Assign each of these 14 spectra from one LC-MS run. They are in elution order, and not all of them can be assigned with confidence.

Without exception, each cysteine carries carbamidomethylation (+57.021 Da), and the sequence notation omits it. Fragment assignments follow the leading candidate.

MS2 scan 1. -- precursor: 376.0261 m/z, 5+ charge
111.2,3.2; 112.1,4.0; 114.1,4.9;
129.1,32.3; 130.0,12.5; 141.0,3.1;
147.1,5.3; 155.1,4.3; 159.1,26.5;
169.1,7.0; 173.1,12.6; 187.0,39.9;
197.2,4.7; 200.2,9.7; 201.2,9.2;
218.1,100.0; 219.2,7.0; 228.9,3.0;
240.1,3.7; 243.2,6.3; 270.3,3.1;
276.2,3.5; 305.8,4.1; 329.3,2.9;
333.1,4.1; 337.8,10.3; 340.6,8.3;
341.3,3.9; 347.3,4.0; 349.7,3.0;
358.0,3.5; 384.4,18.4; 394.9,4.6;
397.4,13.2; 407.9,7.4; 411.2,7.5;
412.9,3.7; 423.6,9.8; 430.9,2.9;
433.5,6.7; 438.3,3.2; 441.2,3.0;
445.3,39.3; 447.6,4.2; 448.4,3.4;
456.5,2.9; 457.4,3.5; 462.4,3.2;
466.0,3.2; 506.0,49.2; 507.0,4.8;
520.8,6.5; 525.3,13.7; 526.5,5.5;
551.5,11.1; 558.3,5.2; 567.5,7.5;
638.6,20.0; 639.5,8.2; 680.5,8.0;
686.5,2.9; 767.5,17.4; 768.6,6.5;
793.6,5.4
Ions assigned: 147.1 = y1; 218.1 = y2; 333.1 = y3; 558.3 = y5; 457.4 = y8++; 506.0 = y9++; 337.8 = y9+++; 187.0 = b2; 129.1 = y1-H2O; 200.2 = y2-H2O; 169.1 = b2-H2O; 159.1 = a2; 525.3 = a5
Top candidate: VSIRPALEPVKKPQDAK [99%]
Precursor mass error: -0.0 ppm
Precursor neutral mass: 1875.094 Da
Order not fixed by the main ion series: V1-S2, I3-E8, V10-K12, P13-Q14

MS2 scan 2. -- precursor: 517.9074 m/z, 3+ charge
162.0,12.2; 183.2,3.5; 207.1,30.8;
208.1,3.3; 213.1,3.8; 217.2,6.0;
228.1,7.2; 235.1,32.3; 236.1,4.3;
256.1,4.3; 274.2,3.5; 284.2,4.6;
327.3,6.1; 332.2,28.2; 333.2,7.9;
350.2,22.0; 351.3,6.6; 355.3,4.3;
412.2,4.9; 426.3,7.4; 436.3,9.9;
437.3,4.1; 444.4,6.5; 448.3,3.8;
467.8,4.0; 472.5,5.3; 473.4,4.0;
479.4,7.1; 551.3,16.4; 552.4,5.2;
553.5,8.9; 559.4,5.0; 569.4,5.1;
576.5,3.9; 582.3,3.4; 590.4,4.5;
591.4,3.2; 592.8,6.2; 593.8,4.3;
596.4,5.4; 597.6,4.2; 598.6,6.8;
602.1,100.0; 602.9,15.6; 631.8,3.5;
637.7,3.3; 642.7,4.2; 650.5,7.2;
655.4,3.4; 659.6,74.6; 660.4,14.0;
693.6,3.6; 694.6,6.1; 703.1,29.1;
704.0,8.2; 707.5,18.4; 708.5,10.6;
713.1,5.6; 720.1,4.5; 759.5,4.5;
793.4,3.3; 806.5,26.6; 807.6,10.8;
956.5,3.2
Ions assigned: 284.2 = y2; 355.3 = y3; 426.3 = y4; 596.4 = y6; 759.5 = y7; 553.5 = y11++; 602.1 = y12++; 659.6 = y13++; 235.1 = b2; 350.2 = b3; 793.4 = b8; 956.5 = b9; 217.2 = b2-H2O; 332.2 = b3-H2O; 207.1 = a2; 703.1 = y14++ or b14++; 351.3 = b3 iso1
Top candidate: FSDPSGSDYVAAAHK [99%]
Precursor mass error: +0.2 ppm
Precursor neutral mass: 1550.700 Da
Order not fixed by the main ion series: F1-S2, S5-D8, V10-A11, H14-K15

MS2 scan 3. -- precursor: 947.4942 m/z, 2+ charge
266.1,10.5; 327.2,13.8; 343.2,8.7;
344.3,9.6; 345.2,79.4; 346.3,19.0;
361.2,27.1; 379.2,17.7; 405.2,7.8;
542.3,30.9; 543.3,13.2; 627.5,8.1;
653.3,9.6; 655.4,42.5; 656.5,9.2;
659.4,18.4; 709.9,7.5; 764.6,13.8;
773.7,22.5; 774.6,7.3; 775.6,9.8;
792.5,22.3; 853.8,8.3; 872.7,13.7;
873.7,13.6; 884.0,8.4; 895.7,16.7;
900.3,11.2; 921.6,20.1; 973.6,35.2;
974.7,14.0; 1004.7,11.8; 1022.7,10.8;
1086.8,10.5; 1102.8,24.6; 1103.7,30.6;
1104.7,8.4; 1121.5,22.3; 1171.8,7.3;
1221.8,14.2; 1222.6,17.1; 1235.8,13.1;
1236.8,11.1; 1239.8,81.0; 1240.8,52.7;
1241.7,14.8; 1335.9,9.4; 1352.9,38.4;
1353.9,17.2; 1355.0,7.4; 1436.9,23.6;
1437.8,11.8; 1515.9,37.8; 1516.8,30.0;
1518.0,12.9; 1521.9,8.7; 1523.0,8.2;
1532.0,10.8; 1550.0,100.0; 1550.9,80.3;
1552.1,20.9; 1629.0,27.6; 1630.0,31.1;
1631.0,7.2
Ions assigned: 345.2 = y3; 659.4 = y6; 773.7 = y7; 872.7 = y8; 973.6 = y9; 1102.8 = y10; 1239.8 = y11; 1352.9 = y12; 1515.9 = y13; 266.1 = b2; 379.2 = b3; 542.3 = b4; 655.4 = b5; 792.5 = b6; 921.6 = b7; 1022.7 = b8; 1121.5 = b9; 1235.8 = b10; 1436.9 = b12; 1550.0 = b13; 1221.8 = y11-H2O; 1222.6 = y11-NH3; 1335.9 = y12-NH3; 361.2 = b3-H2O; 1004.7 = b8-H2O; 1103.7 = b9-H2O; 709.9 = b12-H2O++; 1532.0 = b13-H2O; 627.5 = a5; 764.6 = a6; 1521.9 = a13; 775.6 = b6-NH3 or b13++; 1629.0 = y14 or b14-H2O; 543.3 = b4 iso1; 656.5 = b5 iso1; 974.7 = y9 iso1; 1104.7 = b9-H2O iso1; 1236.8 = b10 iso1; 1240.8 = y11 iso1; 1353.9 = y12 iso1; 1437.8 = b12 iso1; 1516.8 = y13 iso1; 1550.9 = b13 iso1
Top candidate: HQLYIHETVNSNIPTK [99%]
Precursor mass error: -0.3 ppm
Precursor neutral mass: 1892.974 Da
Order not fixed by the main ion series: H1-Q2, S11-N12, P14-K16

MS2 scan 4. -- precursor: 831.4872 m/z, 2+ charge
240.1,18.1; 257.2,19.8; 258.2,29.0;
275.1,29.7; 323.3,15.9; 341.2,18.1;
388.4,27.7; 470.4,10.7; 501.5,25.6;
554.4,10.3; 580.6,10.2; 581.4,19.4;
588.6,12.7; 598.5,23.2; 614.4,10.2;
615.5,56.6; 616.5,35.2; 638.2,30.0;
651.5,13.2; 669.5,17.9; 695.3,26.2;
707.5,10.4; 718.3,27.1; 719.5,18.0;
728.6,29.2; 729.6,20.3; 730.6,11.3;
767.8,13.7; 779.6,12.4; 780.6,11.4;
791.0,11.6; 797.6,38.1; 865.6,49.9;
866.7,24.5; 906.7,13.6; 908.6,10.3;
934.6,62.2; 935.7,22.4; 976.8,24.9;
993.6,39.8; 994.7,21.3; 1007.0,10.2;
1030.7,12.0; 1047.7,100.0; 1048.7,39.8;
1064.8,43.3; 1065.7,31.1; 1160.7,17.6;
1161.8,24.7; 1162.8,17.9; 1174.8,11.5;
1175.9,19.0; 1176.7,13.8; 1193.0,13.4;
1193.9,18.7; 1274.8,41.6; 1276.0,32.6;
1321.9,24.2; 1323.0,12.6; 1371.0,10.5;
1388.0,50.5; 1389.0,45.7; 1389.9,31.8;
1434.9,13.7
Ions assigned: 388.4 = y3; 501.5 = y4; 615.5 = y5; 728.6 = y6; 865.6 = y7; 993.6 = y8; 1064.8 = y9; 1321.9 = y11; 1434.9 = y12; 767.8 = y13++; 470.4 = b4; 598.5 = b5; 669.5 = b6; 797.6 = b7; 934.6 = b8; 1047.7 = b9; 1161.8 = b10; 1274.8 = b11; 638.2 = b11++; 1388.0 = b12; 257.2 = y2-H2O; 258.2 = y2-NH3; 323.3 = b3-H2O; 581.4 = b5-NH3; 651.5 = b6-H2O; 779.6 = b7-H2O; 1030.7 = b9-NH3; 1371.0 = b12-NH3; 866.7 = y7 iso1; 935.7 = b8 iso1; 994.7 = y8 iso1; 1048.7 = b9 iso1; 1065.7 = y9 iso1; 1162.8 = b10 iso1; 1276.0 = b11 iso1; 1323.0 = y11 iso1; 1389.0 = b12 iso1
Top candidate: KVIEQAQHINLLQK [99%]
Precursor mass error: -1.6 ppm
Precursor neutral mass: 1660.960 Da
Order not fixed by the main ion series: Q13-K14

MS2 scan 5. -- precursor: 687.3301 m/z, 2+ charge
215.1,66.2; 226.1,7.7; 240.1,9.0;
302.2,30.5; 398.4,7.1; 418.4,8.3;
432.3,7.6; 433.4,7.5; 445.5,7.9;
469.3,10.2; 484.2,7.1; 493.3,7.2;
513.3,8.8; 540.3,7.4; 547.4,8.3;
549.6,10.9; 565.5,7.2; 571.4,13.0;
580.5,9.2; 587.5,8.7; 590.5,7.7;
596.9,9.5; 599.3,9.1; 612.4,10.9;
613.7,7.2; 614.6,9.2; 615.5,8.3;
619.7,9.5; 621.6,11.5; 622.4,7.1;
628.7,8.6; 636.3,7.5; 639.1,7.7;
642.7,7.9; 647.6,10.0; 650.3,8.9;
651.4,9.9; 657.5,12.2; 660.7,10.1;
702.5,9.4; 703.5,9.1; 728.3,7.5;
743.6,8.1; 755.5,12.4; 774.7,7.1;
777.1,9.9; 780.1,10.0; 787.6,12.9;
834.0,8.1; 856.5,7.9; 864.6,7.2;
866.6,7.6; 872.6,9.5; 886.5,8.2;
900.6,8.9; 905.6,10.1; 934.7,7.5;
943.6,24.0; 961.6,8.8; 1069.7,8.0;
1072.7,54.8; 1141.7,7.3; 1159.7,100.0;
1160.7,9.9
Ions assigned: 215.1 = y2; 787.6 = y7; 900.6 = y8; 1072.7 = y10; 587.5 = b6; 743.6 = b7; 872.6 = b8; 943.6 = b9; 1159.7 = b11; 580.5 = b11++; 1141.7 = b11-H2O; 302.2 = b3 or y3; 1160.7 = b11 iso1
Top candidate: ATEGDLREAESPV [99%]
Precursor mass error: -1.0 ppm
Precursor neutral mass: 1372.646 Da
Order not fixed by the main ion series: A1-E3, G4-D5, E10-S11, P12-V13

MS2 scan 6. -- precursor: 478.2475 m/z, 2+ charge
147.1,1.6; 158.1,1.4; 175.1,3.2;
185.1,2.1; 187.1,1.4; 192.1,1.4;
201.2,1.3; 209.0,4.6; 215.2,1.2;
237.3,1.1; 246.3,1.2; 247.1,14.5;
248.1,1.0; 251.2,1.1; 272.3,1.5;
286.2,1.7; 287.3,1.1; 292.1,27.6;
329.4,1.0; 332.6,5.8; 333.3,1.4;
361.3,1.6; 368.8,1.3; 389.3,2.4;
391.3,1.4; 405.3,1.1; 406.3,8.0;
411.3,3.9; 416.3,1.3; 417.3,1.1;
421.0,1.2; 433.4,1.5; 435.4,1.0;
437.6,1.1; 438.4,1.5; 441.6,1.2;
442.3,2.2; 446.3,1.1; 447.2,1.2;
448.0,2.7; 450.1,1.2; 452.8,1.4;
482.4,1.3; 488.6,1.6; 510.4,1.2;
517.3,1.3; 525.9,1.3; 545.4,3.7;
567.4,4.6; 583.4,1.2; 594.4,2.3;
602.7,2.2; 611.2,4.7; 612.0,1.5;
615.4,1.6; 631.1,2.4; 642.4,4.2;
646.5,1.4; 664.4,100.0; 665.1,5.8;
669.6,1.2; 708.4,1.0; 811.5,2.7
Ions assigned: 411.3 = y3; 567.4 = y5; 664.4 = y6; 811.5 = y7; 406.3 = y7++; 292.1 = b3; 389.3 = b4; 545.4 = b6; 247.1 = y4-H2O++ or y4-NH3++
Top candidate: SGFPGVYTK [99%]
Precursor mass error: -0.7 ppm
Precursor neutral mass: 954.480 Da
Order not fixed by the main ion series: S1-G2, G5-V6, Y7-K9

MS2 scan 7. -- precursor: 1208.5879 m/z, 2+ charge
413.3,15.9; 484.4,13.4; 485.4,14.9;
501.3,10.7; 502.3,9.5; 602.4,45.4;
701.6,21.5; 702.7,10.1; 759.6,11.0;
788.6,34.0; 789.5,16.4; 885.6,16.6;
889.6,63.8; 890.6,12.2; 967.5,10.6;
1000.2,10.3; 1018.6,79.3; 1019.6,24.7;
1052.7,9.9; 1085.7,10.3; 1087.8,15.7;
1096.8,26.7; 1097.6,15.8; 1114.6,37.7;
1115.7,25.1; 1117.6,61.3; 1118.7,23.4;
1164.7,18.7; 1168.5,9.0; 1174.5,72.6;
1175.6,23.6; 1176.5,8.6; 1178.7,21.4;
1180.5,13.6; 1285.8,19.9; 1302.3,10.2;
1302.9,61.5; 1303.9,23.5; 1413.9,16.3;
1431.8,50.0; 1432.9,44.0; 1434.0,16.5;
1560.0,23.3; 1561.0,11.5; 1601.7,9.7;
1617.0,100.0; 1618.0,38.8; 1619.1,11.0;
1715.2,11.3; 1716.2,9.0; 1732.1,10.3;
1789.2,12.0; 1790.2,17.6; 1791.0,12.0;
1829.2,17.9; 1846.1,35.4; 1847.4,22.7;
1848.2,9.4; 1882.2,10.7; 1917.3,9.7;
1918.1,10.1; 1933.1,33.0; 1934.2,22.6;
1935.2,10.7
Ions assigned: 501.3 = y3; 602.4 = y4; 701.6 = y5; 788.6 = y6; 889.6 = y7; 1018.6 = y8; 1117.6 = y9; 1174.5 = y10; 1302.9 = y11; 1431.8 = y12; 1560.0 = y13; 1617.0 = y14; 1732.1 = y15; 1789.2 = y16; 1846.1 = y17; 1933.1 = y18; 413.3 = b4; 484.4 = b5; 1114.6 = b12; 1285.8 = y11-NH3; 1413.9 = y12-H2O; 1096.8 = b12-H2O; 702.7 = y5 iso1; 789.5 = y6 iso1; 890.6 = y7 iso1; 1019.6 = y8 iso1; 1115.7 = b12 iso1; 1118.7 = y9 iso1; 1175.6 = y10 iso1; 1303.9 = y11 iso1; 1432.9 = y12 iso1; 1561.0 = y13 iso1; 1618.0 = y14 iso1; 1934.2 = y18 iso1
Top candidate: [Acetyl]-ATVVASGGDGKEQGVETSVTYYR [99%]
Precursor mass error: +2.4 ppm
Precursor neutral mass: 2415.161 Da
Order not fixed by the main ion series: A1-V4, Y21-R23

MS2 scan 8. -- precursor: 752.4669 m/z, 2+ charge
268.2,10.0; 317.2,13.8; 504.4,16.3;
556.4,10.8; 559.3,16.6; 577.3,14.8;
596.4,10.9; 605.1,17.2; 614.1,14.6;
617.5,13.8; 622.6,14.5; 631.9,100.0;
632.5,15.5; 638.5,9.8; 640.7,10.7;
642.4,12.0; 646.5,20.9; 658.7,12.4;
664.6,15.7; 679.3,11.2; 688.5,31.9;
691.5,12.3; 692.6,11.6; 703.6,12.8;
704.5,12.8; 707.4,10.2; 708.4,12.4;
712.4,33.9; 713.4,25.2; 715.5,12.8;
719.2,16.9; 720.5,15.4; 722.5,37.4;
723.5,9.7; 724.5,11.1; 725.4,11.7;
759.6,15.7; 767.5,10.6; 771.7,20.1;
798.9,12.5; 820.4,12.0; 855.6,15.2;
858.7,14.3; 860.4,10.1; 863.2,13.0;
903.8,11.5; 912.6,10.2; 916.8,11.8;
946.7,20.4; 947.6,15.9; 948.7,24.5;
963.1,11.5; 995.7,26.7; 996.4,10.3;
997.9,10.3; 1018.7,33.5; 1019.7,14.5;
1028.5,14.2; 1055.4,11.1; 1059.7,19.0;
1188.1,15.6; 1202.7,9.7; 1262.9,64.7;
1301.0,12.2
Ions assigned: 559.3 = y5; 759.6 = y7; 995.7 = y9; 1262.9 = y12; 631.9 = y12++; 688.5 = y13++; 1301.0 = b12; 646.5 = y6 or b6; 858.7 = y8 or b8
Top candidate: KIPGIHVLSLEIGK [99%]
Precursor mass error: +0.5 ppm
Precursor neutral mass: 1502.919 Da
Order not fixed by the main ion series: P3-I5, H6-V7, L8-S9, L10-I12, G13-K14

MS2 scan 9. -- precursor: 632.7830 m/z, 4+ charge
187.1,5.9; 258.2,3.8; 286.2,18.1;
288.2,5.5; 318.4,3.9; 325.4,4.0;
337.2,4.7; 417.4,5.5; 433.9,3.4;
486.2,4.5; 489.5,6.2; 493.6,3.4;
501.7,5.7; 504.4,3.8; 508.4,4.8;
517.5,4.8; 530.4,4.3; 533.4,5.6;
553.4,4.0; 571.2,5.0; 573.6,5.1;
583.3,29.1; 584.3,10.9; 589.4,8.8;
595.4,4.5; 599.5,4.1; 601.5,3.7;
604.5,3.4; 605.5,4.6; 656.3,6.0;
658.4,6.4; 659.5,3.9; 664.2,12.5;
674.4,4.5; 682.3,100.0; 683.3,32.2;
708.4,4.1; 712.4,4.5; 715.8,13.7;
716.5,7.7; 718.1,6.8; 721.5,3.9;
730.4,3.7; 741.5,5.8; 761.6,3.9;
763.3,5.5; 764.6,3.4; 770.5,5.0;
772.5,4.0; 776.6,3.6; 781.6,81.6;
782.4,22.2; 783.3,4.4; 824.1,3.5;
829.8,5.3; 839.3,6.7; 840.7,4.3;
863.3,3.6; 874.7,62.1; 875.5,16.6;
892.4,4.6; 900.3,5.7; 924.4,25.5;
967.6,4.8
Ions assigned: 715.8 = y11++; 874.7 = y13++; 924.4 = y14++; 583.3 = b6; 682.3 = b7; 967.6 = b9; 664.2 = b7-H2O; 781.6 = y12++ or b8; 584.3 = b6 iso1; 683.3 = b7 iso1
Top candidate: HGTDDGVVWMNWQGSWYSM[Oxidation]KK [65%] or HGTDDGVVWM[Oxidation]NWQGSWYSMKK [15%]
The fragments leave the site open.
Precursor neutral mass: 2527.103 Da

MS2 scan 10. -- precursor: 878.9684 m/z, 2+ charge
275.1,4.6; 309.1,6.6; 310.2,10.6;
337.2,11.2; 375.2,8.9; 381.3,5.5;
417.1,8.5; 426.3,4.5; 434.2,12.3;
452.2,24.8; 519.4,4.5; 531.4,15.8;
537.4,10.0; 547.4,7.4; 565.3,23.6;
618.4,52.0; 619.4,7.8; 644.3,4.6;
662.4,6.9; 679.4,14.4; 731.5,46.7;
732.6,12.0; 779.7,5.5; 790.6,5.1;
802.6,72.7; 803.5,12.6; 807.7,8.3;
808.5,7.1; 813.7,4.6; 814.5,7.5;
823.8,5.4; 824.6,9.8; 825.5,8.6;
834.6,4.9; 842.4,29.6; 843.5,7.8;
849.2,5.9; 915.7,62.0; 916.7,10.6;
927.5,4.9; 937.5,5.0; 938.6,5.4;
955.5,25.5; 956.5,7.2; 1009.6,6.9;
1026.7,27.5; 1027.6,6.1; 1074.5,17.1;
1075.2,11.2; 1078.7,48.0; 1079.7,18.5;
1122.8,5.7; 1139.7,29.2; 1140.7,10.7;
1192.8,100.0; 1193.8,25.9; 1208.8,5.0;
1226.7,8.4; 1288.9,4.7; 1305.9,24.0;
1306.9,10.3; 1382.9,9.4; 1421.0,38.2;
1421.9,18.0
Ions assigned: 375.2 = y3; 531.4 = y5; 618.4 = y6; 731.5 = y7; 802.6 = y8; 915.7 = y9; 1078.7 = y10; 1192.8 = y11; 1305.9 = y12; 1421.0 = y13; 779.7 = y14++; 337.2 = b4; 452.2 = b5; 565.3 = b6; 679.4 = b7; 842.4 = b8; 955.5 = b9; 1026.7 = b10; 1139.7 = b11; 1226.7 = b12; 1382.9 = b14; 1288.9 = y12-NH3; 834.6 = y16-H2O++; 434.2 = b5-H2O; 547.4 = b6-H2O; 662.4 = b7-NH3; 937.5 = b9-H2O; 938.6 = b9-NH3; 1009.6 = b10-NH3; 537.4 = a6; 814.5 = a8; 927.5 = a9; 619.4 = y6 iso1; 732.6 = y7 iso1; 803.5 = y8 iso1; 843.5 = b8 iso1; 916.7 = y9 iso1; 956.5 = b9 iso1; 1027.6 = b10 iso1; 1079.7 = y10 iso1; 1140.7 = b11 iso1; 1193.8 = y11 iso1; 1306.9 = y12 iso1; 1421.9 = y13 iso1
Top candidate: AAGHDINYLALSGVLSR [99%]
Precursor mass error: -2.6 ppm
Precursor neutral mass: 1755.922 Da
Order not fixed by the main ion series: A1-G3, G13-V14, L15-R17

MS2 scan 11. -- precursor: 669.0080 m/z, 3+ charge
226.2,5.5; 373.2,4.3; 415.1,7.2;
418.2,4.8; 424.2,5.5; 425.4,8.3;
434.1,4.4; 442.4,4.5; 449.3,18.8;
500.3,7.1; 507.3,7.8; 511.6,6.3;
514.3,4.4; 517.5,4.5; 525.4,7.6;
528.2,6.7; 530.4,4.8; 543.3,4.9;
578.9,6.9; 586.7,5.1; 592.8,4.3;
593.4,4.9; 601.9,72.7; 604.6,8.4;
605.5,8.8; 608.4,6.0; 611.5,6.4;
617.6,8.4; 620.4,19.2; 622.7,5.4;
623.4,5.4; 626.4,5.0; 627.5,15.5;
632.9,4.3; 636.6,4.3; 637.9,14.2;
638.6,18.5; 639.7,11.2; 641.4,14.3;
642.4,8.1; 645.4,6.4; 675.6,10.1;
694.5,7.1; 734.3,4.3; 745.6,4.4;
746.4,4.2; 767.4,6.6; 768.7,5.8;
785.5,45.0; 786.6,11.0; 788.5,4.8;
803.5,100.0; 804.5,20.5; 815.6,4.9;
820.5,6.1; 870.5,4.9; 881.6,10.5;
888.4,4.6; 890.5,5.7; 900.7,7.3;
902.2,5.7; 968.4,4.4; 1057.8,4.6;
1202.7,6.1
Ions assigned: 449.3 = y4; 820.5 = y7; 1202.7 = y11; 601.9 = y11++; 675.6 = y12++; 442.4 = b5; 543.3 = b6; 803.5 = b8; 900.7 = b9; 424.2 = b5-H2O; 525.4 = b6-H2O; 638.6 = b7-H2O; 785.5 = b8-H2O; 786.6 = b8-H2O iso1; 804.5 = b8 iso1
Top candidate: SAPSVTLFPPSTEELSTNK [90%]
Precursor mass error: -1.5 ppm
Precursor neutral mass: 2004.002 Da
Order not fixed by the main ion series: S1-V5, P10-T12, E13-L15, S16-K19

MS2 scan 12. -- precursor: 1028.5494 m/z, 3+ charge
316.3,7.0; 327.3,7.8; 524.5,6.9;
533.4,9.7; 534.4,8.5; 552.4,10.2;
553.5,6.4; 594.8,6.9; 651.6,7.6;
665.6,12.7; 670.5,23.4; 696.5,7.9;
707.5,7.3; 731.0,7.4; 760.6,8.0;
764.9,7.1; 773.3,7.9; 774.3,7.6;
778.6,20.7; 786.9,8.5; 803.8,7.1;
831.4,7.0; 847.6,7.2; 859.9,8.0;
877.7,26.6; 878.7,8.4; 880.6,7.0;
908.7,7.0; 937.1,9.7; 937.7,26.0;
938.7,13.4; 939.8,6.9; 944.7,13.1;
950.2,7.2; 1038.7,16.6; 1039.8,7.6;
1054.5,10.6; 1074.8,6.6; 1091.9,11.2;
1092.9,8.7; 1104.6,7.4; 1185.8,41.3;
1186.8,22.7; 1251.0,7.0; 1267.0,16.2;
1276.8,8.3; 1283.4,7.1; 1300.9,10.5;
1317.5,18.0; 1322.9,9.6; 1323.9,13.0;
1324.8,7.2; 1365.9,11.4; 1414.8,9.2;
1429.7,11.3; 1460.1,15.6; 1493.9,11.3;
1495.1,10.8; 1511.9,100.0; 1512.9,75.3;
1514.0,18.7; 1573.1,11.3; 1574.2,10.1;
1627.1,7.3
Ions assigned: 533.4 = y5; 670.5 = y6; 937.7 = y9; 1038.7 = y10; 1185.8 = y11; 1300.9 = y12; 1414.8 = y13; 1511.9 = y14; 1267.0 = y23++; 1317.5 = y24++; 1429.7 = y26++; 552.4 = b5; 665.6 = b6; 778.6 = b7; 877.7 = b8; 1091.9 = b10; 1322.9 = b12; 1460.1 = b13; 1573.1 = b14; 950.2 = b17++; 760.6 = b7-H2O; 524.5 = a5; 878.7 = b8 iso1; 938.7 = y9 iso1; 1039.8 = y10 iso1; 1092.9 = b10 iso1; 1186.8 = y11 iso1; 1512.9 = y14 iso1; 1574.2 = b14 iso1
Top candidate: LLSHTLLVTLACHLPNDFTPAVHASLDK [99%]
Precursor mass error: -0.3 ppm
Precursor neutral mass: 3082.626 Da
Order not fixed by the main ion series: S3-H4, T9-L10, A11-C12, P20-V22, A24-K28

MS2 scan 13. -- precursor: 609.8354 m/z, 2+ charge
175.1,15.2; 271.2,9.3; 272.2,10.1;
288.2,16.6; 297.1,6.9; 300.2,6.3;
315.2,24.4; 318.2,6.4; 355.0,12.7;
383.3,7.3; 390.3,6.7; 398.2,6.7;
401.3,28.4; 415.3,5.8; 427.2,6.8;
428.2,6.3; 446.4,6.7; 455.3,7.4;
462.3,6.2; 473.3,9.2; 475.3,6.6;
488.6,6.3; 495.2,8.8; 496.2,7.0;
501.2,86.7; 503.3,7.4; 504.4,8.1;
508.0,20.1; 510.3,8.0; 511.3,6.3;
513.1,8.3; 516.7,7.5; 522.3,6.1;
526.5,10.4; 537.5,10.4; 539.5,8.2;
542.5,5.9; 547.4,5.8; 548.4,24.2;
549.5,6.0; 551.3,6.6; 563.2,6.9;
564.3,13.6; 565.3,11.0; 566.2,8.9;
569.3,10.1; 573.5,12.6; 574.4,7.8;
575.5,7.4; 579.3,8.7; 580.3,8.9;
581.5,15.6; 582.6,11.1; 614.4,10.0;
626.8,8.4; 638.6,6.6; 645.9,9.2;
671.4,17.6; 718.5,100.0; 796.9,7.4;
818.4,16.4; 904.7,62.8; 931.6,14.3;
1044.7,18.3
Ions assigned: 175.1 = y1; 288.2 = y2; 401.3 = y3; 548.4 = y4; 718.5 = y6; 904.7 = y7; 315.2 = b3; 501.2 = b4; 614.4 = b5; 671.4 = b6; 818.4 = b7; 931.6 = b8; 1044.7 = b9; 271.2 = y2-NH3; 383.3 = y3-H2O; 297.1 = b3-H2O; 473.3 = a4; 549.5 = y4 iso1
Top candidate: DAQWIGFILR [99%]
Precursor mass error: +0.5 ppm
Precursor neutral mass: 1217.656 Da
Order not fixed by the main ion series: D1-Q3

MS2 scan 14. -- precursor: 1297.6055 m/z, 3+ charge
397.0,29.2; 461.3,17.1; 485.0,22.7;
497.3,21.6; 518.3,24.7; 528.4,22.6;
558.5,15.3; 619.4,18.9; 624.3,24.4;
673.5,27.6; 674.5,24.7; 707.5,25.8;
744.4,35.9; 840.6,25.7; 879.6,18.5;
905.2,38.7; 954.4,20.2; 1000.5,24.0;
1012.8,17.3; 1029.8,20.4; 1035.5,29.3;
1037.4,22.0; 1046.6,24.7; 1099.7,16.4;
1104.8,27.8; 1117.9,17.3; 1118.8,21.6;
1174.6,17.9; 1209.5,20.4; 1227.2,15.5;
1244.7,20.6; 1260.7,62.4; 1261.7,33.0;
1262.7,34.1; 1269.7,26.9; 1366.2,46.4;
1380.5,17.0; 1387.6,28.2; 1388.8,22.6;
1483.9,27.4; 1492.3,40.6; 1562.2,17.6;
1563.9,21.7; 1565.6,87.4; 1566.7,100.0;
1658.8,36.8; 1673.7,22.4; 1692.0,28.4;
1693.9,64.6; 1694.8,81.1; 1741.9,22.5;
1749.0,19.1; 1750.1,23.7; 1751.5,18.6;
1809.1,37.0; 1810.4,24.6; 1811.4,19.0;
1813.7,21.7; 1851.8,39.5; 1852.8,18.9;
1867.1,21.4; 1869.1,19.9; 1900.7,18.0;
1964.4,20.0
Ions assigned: 1035.5 = y8; 518.3 = y8++; 1809.1 = y15; 905.2 = y15++; 1012.8 = y17++; 1387.6 = y23++; 1693.9 = y29++; 1750.1 = y30++; 1046.6 = b9; 1867.1 = b16; 1566.7 = b27++; 1673.7 = b29++; 528.4 = y4-H2O; 744.4 = b7-H2O; 1565.6 = y26++ or b14
Top candidate: DLYLASVFHATAFEWDTDGNPFDQDIYGREELR [90%]
Precursor mass error: +2.2 ppm
Precursor neutral mass: 3889.795 Da
Order not fixed by the main ion series: D1-Y3, A5-H9, T11-D16, T17-D18, G19-D25, I26-Y27, G28-R29, E30-R33

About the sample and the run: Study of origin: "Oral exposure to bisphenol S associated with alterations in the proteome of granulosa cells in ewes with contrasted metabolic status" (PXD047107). Material from Ovis aries was analysed. The digesting enzyme was trypsin. Analysis was carried out on LTQ Orbitrap Velos. Fragment tolerance: 0.5 m/z.